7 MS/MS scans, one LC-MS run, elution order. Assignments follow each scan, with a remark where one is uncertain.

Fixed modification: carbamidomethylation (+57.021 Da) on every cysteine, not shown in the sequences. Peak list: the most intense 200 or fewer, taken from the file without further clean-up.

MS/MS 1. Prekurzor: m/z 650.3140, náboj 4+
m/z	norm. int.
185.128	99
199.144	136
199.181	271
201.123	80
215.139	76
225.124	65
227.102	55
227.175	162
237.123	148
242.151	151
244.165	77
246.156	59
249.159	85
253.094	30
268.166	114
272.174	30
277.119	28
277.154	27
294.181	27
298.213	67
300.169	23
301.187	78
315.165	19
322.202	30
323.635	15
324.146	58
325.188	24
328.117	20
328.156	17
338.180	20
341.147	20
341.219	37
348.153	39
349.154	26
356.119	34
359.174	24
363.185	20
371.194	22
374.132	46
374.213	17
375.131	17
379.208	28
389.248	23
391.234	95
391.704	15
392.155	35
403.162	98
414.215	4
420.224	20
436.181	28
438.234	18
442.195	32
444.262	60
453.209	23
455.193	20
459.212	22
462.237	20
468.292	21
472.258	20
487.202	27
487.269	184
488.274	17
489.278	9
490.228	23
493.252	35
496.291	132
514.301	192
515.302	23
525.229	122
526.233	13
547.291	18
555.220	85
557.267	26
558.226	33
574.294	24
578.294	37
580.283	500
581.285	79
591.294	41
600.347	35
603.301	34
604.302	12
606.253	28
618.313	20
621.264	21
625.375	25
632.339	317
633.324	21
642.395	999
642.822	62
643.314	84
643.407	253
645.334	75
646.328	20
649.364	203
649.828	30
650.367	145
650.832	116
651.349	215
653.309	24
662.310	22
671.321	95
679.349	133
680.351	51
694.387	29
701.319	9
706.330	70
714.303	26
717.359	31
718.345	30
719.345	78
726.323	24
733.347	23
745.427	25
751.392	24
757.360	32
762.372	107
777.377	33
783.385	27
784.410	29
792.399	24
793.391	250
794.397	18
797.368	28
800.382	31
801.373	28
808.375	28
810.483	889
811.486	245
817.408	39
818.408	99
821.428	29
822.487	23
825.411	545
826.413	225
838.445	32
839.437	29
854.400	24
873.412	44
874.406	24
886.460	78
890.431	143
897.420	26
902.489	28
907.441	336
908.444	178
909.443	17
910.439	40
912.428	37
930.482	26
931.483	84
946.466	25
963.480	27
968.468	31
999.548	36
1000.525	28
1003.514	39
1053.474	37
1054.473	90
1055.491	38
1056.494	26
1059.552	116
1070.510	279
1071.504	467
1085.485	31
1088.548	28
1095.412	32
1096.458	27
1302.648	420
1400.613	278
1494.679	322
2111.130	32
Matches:
1. VVSSNFIDHGPDDESLEDPRLEK 90%
Annotated peaks: 199.144 -> b(2), 268.166 -> b(3)-H2O, 379.208 -> y(6) 2+, 625.375 -> y(5)-NH3, 642.395 -> y(5), 800.382 -> y(14) 2+, 886.460 -> y(7), 999.548 -> y(8)

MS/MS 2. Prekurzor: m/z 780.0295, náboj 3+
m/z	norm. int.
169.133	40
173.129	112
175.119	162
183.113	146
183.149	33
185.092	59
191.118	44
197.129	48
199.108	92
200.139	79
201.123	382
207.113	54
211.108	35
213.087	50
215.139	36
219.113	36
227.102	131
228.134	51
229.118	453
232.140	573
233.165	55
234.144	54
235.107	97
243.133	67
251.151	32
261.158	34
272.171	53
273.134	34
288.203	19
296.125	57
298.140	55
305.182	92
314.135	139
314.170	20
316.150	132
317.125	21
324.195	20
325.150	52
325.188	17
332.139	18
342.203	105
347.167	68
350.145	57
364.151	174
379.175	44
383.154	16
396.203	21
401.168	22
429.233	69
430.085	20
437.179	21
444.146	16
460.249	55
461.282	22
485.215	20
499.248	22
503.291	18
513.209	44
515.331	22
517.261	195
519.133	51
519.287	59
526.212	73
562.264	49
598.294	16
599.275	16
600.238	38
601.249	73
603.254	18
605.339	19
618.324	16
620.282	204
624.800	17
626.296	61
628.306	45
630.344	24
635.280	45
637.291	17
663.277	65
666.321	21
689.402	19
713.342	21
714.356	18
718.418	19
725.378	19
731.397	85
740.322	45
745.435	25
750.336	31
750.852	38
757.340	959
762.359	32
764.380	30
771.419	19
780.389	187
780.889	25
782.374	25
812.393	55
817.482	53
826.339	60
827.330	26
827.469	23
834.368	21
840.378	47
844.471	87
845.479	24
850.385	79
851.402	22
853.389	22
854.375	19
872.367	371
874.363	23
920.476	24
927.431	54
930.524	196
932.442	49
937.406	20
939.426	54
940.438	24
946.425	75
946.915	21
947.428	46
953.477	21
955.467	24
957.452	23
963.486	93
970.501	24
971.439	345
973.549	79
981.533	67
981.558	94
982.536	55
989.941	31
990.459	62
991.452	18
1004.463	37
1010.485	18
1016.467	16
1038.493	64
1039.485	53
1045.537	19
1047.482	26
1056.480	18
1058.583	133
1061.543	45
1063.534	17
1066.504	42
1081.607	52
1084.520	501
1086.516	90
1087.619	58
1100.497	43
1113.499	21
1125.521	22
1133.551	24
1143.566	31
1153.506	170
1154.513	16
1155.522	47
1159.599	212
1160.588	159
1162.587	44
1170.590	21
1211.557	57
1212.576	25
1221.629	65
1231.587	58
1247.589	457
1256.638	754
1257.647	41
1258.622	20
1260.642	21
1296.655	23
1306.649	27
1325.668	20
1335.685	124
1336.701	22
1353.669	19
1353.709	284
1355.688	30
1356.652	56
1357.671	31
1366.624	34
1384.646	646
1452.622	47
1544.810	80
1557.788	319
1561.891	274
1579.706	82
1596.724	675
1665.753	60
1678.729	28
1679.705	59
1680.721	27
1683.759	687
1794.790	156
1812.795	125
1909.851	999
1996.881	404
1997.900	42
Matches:
1. IDISPESPDHYLVDHCIDGR 99%
Annotated peaks: 175.119 -> y(1), 185.092 -> int. SP, 199.108 -> int. PE-CO, 201.123 -> a(2), 211.108 -> b(2)-H2O, 213.087 -> int. PD, 227.102 -> int. PE, 229.118 -> b(2), 232.140 -> y(2), 296.125 -> int. SPE-H2O, 298.140 -> int. DIS-H2O, 314.135 -> int. SPE, 316.150 -> int. DIS, 324.195 -> b(3)-H2O, 342.203 -> b(3), 347.167 -> y(3), 350.145 -> int. PDH, 379.175 -> y(6) 2+, 401.168 -> int. SPES, 429.233 -> b(4), 437.179 -> int. SPDH, 460.249 -> y(4), 513.209 -> int. PDHY, 526.212 -> int. PESPD, 603.254 -> y(5)-NH3, 620.282 -> y(5), 626.296 -> int. PDHYL, 663.277 -> int. PESPDH, 750.336 -> y(12) 2+, 757.340 -> y(6), 782.374 -> b(14)-H2O 2+, 872.367 -> y(7), 946.425 -> y(16)-H2O 2+, 946.915 -> y(16)-NH3 2+, 971.439 -> y(8), 989.941 -> y(17)-H2O 2+, 1066.504 -> y(9)-H2O, 1084.520 -> y(9), 1247.589 -> y(10), 1366.624 -> y(11)-H2O, 1384.646 -> y(11), 1579.706 -> y(13)-NH3, 1596.724 -> y(13), 1665.753 -> y(14)-H2O, 1683.759 -> y(14), 1794.790 -> y(15)-H2O, 1812.795 -> y(15), 1909.851 -> y(16), 1996.881 -> y(17), 1997.900 -> y(17) M+1

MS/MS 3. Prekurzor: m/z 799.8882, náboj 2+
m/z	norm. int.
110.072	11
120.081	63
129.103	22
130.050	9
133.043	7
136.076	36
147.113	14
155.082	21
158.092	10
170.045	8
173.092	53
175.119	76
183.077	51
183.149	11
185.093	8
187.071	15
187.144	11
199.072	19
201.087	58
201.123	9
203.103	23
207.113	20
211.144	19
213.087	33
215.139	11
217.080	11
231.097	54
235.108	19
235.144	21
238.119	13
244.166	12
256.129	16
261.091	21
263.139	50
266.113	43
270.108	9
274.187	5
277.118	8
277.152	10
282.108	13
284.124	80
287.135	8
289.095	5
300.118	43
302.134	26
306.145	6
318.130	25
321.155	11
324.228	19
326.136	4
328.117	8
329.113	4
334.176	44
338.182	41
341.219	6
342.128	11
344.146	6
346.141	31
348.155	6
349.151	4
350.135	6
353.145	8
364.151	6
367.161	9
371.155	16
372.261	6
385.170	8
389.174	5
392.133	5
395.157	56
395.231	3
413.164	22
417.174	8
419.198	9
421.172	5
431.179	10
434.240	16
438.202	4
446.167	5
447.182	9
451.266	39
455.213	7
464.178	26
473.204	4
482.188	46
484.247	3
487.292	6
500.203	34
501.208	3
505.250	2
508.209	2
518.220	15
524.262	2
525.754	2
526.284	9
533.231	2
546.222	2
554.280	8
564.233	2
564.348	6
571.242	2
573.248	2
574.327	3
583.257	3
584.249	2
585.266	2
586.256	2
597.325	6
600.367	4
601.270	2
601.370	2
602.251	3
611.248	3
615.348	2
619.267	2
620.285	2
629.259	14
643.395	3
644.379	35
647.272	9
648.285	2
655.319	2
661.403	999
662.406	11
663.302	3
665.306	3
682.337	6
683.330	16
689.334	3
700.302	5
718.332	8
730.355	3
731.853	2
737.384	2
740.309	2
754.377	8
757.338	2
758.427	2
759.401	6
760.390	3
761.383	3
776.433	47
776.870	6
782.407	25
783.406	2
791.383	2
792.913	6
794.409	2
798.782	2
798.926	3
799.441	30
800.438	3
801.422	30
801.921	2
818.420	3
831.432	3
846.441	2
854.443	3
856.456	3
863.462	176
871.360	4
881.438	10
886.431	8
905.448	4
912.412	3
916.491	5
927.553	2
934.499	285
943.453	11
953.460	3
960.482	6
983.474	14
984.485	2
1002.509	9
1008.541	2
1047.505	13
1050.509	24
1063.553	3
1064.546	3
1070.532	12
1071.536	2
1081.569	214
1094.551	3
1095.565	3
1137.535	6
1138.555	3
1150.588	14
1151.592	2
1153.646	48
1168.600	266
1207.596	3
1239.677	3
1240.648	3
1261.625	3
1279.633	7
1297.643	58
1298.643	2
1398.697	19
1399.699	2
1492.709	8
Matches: unknown

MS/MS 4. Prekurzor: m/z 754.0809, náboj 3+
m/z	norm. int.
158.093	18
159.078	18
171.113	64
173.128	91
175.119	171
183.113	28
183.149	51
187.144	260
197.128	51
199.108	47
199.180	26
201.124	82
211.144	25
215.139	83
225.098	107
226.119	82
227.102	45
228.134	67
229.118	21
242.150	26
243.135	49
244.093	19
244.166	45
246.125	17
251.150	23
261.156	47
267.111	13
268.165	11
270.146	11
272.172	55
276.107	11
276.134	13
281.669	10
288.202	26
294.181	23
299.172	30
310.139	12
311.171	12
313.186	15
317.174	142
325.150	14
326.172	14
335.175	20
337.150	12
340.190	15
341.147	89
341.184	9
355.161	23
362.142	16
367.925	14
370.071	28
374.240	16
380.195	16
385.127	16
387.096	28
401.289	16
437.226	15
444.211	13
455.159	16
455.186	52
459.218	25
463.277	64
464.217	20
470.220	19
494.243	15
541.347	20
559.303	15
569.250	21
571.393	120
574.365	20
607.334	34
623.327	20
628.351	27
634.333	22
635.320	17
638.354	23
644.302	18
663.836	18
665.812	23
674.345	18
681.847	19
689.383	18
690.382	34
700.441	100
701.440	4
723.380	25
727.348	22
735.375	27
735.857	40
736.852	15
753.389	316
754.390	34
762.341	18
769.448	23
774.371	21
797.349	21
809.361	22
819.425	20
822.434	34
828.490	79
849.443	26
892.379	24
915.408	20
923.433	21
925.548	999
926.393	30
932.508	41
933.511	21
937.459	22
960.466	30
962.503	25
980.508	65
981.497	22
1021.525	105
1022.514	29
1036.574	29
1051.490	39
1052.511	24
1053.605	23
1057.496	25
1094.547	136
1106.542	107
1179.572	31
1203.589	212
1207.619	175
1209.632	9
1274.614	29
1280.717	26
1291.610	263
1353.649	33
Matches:
1. GTSLELEHLNLQPQEGLLLR 99%
Annotated peaks: 158.093 -> y(1)-NH3, 159.078 -> b(2), 175.119 -> y(1), 288.202 -> y(2), 337.150 -> int. PQE-H2O, 341.184 -> b(4)-H2O, 355.161 -> int. PQE, 380.195 -> int. LEH, 401.289 -> y(3), 463.277 -> y(8) 2+, 470.220 -> b(5)-H2O, 571.393 -> y(5), 638.354 -> int. PQEGLL, 700.441 -> y(6), 701.440 -> y(6) M+1, 828.490 -> y(7), 925.548 -> y(8), 962.503 -> b(9)-H2O, 980.508 -> b(9), 1036.574 -> y(9)-NH3, 1053.605 -> y(9), 1094.547 -> b(10), 1207.619 -> b(11), 1280.717 -> y(11)
Likely interfering peptide: SHCIAEVEKDAIPENLPPLTADFAEDK [z=4] - 225.098 -> b(2), 385.127 -> b(3), 569.250 -> b(5), 1106.542 -> y(10), 1203.589 -> y(11), 1353.649 -> b(12)

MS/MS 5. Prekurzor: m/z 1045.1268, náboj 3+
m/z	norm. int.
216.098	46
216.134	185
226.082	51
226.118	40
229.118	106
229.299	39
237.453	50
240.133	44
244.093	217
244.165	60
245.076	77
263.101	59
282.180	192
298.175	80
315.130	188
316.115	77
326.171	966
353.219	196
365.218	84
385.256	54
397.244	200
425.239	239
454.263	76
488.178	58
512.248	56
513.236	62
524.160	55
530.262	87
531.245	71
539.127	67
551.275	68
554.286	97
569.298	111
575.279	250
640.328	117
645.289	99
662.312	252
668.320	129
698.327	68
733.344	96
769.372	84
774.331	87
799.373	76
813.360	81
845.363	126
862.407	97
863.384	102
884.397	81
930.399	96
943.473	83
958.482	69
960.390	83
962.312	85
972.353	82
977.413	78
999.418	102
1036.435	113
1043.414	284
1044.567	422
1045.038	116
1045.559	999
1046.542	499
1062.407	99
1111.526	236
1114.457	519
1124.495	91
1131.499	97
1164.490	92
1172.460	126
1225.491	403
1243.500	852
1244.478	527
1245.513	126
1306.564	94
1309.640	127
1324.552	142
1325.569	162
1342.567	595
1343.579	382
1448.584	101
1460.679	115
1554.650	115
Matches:
1. APLATGEEDDDEVPDLVENFDEASKNEAN 95%
Annotated peaks: 216.098 -> int. EN-CO, 216.134 -> int. SK, 226.082 -> int. EN-H2O, 229.118 -> int. EV, 244.093 -> int. EN, 245.076 -> int. ED, 263.101 -> int. FD, 282.180 -> b(3), 315.130 -> y(3)-H2O, 316.115 -> y(3)-NH3, 326.171 -> int. EVP, 353.219 -> b(4), 425.239 -> int. VPDL, 454.263 -> b(5), 554.286 -> int. PDLVE, 575.279 -> y(5), 640.328 -> b(7), 645.289 -> y(6)-NH3, 662.312 -> y(6), 668.320 -> int. PDLVEN, 733.344 -> y(7), 769.372 -> b(8), 845.363 -> y(8)-NH3, 862.407 -> y(8), 884.397 -> b(9), 960.390 -> y(9)-NH3, 977.413 -> y(9), 999.418 -> b(10), 1114.457 -> b(11), 1124.495 -> y(10), 1225.491 -> b(12)-H2O, 1243.500 -> b(12), 1324.552 -> b(13)-H2O, 1342.567 -> b(13), 1343.579 -> b(13) M+1, 1554.650 -> b(15)

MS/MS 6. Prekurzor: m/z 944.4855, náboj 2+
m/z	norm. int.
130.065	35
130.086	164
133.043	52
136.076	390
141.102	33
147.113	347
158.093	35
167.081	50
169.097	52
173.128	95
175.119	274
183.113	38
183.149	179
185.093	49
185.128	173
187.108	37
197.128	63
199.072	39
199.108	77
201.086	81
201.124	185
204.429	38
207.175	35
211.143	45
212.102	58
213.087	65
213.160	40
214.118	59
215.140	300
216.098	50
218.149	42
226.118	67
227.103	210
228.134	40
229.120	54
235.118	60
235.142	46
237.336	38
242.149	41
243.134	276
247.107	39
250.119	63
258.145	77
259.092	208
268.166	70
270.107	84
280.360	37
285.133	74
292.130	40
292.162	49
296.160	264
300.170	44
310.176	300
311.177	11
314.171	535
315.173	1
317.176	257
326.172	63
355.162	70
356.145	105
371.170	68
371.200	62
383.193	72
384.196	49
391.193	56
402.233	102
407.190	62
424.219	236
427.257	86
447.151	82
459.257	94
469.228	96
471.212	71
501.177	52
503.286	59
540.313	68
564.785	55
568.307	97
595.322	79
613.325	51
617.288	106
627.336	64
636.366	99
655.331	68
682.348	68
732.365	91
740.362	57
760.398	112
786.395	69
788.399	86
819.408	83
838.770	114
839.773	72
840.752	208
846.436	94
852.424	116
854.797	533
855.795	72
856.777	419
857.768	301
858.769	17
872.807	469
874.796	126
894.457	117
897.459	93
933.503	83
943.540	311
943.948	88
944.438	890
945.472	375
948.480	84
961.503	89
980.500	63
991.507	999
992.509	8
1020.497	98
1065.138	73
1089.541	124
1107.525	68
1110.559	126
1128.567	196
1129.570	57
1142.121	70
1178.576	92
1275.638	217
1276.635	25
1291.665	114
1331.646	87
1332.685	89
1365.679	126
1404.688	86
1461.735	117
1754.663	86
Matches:
1. EIALWFHPEELVNYK 99%
Annotated peaks: 130.086 -> y(1)-NH3, 136.076 -> imm. Y, 147.113 -> y(1), 215.140 -> a(2), 243.134 -> b(2), 296.160 -> b(3)-H2O, 310.176 -> y(2), 311.177 -> y(2) M+1, 314.171 -> b(3), 315.173 -> b(3) M+1, 356.145 -> int. PEE, 407.190 -> y(3)-NH3, 424.219 -> y(3), 427.257 -> b(4), 469.228 -> int. PEEL, 471.212 -> int. WFH, 564.785 -> y(9) 2+, 595.322 -> b(5)-H2O, 613.325 -> b(5), 636.366 -> y(5), 760.398 -> b(6), 894.457 -> y(7), 897.459 -> b(7), 991.507 -> y(8), 992.509 -> y(8) M+1, 1110.559 -> y(9)-H2O, 1128.567 -> y(9), 1129.570 -> y(9) M+1, 1275.638 -> y(10), 1276.635 -> y(10) M+1, 1365.679 -> b(11), 1461.735 -> y(11)

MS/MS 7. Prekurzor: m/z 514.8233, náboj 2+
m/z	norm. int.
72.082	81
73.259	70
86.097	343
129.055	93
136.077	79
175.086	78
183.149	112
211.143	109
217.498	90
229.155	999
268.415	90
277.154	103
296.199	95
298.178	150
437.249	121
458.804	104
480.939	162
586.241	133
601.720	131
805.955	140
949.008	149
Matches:
1. IYLPLSLPL 90%
Annotated peaks: 86.097 -> imm. L/I, 136.077 -> imm. Y, 211.143 -> y(2)-H2O, 229.155 -> y(2), 277.154 -> b(2), 298.178 -> int. PLS

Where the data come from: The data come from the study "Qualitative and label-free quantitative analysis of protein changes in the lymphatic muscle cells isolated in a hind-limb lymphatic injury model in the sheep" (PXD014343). Sample from Ovis aries. Experimental condition: material: primary lymphatic muscle cells (cultured); medium: DMEM high glucose with 10% fetal bovine serum; pooling: cells pooled from three sheep by leg of origin. Proteins were proteolysed with trypsin. Which instrument? Q Exactive.